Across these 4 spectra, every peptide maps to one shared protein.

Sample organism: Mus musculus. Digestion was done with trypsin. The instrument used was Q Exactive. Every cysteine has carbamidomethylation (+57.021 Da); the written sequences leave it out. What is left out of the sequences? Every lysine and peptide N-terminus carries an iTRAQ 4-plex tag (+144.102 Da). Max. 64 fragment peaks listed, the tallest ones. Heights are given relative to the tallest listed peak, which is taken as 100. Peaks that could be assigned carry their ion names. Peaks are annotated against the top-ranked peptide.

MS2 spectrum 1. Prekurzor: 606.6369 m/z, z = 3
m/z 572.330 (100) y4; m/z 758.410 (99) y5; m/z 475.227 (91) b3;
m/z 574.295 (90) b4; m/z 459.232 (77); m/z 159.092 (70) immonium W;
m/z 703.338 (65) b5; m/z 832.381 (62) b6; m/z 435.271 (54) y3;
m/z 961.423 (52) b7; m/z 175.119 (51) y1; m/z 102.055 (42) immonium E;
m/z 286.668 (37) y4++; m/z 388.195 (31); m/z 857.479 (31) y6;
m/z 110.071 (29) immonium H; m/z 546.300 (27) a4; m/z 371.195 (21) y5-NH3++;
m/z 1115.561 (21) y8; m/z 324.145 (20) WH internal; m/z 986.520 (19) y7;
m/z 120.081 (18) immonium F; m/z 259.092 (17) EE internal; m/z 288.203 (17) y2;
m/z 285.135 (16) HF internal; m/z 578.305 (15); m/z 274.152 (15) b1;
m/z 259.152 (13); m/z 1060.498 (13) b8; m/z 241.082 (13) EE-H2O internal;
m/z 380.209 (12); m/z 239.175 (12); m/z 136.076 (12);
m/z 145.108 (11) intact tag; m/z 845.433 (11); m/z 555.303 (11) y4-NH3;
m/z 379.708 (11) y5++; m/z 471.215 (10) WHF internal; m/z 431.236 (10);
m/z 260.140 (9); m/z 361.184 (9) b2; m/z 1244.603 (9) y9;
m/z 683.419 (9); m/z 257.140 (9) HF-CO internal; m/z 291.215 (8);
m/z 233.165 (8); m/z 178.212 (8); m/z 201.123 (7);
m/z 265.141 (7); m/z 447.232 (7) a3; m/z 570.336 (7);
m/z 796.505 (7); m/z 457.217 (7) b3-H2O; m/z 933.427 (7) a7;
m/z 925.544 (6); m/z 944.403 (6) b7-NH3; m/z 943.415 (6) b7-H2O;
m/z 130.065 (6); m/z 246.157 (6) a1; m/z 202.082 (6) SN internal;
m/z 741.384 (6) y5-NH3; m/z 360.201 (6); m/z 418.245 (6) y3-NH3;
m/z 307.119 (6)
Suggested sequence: ESNVEEEVWHFLR [secure]

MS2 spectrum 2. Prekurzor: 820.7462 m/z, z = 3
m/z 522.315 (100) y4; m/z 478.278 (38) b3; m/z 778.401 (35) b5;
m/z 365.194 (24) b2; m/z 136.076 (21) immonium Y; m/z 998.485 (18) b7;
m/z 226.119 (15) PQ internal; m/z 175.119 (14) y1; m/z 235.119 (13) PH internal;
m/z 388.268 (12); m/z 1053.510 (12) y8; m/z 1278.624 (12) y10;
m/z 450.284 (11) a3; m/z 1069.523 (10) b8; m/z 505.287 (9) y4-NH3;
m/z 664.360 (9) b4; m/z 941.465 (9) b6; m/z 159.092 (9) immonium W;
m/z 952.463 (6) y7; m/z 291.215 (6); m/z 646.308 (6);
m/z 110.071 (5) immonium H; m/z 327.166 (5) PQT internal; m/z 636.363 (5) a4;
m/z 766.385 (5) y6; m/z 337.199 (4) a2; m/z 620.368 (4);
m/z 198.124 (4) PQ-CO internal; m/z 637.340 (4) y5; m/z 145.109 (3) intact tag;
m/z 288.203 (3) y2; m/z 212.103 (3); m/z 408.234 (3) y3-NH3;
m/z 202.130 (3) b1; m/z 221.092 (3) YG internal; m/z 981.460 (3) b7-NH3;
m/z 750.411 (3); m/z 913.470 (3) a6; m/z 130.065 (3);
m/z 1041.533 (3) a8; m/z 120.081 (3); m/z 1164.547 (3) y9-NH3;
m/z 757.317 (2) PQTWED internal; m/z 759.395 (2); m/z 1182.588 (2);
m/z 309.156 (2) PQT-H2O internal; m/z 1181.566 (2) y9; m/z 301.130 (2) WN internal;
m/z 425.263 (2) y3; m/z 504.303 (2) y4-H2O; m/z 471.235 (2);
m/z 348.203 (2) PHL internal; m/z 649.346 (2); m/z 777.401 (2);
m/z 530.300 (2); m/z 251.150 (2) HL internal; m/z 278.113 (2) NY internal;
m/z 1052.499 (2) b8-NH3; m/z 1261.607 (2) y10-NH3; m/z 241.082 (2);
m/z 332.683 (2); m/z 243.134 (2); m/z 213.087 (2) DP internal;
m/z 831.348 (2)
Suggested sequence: GYIWNYGALPQTWEDPHLR [secure]

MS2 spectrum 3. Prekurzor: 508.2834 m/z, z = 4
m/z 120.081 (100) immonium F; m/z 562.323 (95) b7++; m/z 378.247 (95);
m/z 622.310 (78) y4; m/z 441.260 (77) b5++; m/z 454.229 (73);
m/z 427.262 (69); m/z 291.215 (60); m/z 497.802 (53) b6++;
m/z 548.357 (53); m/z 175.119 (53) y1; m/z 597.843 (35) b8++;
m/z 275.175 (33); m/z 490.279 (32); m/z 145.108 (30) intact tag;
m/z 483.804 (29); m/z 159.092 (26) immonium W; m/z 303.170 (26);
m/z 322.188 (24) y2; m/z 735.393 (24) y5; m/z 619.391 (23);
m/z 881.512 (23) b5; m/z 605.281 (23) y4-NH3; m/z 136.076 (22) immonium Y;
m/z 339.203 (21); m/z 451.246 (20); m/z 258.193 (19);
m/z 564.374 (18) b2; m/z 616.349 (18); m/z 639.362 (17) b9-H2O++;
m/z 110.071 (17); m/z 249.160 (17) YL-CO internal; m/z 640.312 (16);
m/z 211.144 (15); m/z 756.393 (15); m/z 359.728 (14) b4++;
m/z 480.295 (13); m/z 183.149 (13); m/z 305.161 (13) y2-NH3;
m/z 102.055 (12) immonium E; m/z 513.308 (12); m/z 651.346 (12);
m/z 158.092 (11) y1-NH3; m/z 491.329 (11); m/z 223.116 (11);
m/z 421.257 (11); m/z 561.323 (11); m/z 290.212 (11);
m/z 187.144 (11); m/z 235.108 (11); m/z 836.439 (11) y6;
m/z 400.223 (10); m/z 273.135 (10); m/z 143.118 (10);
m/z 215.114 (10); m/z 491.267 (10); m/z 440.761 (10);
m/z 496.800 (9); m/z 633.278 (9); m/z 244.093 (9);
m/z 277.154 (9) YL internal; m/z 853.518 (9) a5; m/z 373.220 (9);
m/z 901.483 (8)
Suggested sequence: FKPGYLEATLNWFR [secure]

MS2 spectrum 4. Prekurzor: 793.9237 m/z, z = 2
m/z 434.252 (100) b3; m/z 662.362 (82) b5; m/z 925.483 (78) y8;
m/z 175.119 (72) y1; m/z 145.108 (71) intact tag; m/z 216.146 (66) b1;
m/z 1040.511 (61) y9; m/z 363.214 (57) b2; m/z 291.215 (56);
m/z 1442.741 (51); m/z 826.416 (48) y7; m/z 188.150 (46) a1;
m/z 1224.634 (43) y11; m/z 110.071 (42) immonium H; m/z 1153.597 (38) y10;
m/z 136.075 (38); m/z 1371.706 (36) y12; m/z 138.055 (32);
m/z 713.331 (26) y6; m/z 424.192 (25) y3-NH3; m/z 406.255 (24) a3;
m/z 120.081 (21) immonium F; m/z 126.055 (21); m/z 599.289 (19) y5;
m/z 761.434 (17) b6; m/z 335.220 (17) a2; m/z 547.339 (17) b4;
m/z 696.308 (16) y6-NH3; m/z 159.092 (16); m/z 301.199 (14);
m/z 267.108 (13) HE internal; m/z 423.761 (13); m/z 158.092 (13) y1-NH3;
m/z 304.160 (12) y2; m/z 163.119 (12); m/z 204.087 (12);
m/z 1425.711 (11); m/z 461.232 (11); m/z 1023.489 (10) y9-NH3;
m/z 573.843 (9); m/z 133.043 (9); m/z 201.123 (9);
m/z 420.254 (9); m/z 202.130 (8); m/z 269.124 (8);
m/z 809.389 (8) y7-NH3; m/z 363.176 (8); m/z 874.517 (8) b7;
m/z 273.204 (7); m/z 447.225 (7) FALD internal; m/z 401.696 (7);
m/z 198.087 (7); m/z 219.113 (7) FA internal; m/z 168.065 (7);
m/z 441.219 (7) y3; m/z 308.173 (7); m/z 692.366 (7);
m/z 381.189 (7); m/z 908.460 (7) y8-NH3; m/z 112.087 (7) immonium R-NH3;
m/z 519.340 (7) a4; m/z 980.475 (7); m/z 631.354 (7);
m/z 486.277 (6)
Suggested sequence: AFALDVINSAHER [secure]

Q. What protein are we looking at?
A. Inorganic pyrophosphatase 2, mitochondrial (Ppa2, Q91VM9).

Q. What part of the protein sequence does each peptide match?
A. GYIWNYGALPQTWEDPHLR (132-150), FKPGYLEATLNWFR (221-234), AFALDVINSAHER (257-269), ESNVEEEVWHFLR (317-329).

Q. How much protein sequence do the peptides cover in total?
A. Covered: 59 of 330 residues = 18%.